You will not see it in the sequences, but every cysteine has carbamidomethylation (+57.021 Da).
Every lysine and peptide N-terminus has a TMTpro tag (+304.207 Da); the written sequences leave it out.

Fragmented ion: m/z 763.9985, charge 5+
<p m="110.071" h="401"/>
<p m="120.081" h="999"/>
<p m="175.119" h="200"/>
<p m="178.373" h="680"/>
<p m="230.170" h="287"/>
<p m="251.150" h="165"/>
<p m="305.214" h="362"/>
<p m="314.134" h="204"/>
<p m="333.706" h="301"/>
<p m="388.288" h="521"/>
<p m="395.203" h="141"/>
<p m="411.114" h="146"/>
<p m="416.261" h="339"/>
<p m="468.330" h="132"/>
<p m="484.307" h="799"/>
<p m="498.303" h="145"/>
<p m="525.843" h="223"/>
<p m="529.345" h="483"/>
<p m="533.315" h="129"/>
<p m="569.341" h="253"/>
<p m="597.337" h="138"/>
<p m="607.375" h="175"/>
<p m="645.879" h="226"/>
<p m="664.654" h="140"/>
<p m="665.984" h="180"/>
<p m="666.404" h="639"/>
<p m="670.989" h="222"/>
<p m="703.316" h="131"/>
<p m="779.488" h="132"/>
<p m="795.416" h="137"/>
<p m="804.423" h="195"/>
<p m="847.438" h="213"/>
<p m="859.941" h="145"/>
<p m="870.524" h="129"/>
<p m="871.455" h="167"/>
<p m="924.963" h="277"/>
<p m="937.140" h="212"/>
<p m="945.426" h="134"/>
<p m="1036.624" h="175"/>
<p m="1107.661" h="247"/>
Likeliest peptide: TEKPPES(+79.97)DDEEMKEAAGSLLHLAGIR
Confidence in the match: 90%
PTMs: phosphorylation on S7; Elemental formula: C143[13C]21H271N36[15N]6O56PS; Calculated mass: 3814.9634 Da; Matched intensity: 43%; Cleavages seen: 10 of 25; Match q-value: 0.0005; Precursor neutral mass: 3814.956 Da
Fragment annotation:
* 110.07 = immonium H
* 175.12 = y1
* 305.21 = intact tag
* 333.71 = y6^2+
* 416.26 = y4
* 484.31 = b3^2+
* 529.35 = y5
* 645.88 = b6^2+
* 666.40 = y6
* 779.49 = y7
* 795.42 = b9-98^2+
* 859.94 = b10-98^2+
* 870.52 = y14^2+
* 1036.62 = y10
* 1107.66 = y11

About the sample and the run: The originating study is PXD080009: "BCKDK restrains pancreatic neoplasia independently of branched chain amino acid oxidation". The sample was sourced from Mus musculus. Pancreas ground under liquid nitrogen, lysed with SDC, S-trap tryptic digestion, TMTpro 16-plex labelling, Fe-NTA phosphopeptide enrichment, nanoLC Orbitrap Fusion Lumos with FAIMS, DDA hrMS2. Sample conditions: material: pancreas tissue; extract: phosphopeptide enrichment (Fe-NTA). Proteolysis: trypsin. MS2 spectra: HCD, acquired on Orbitrap Fusion Lumos.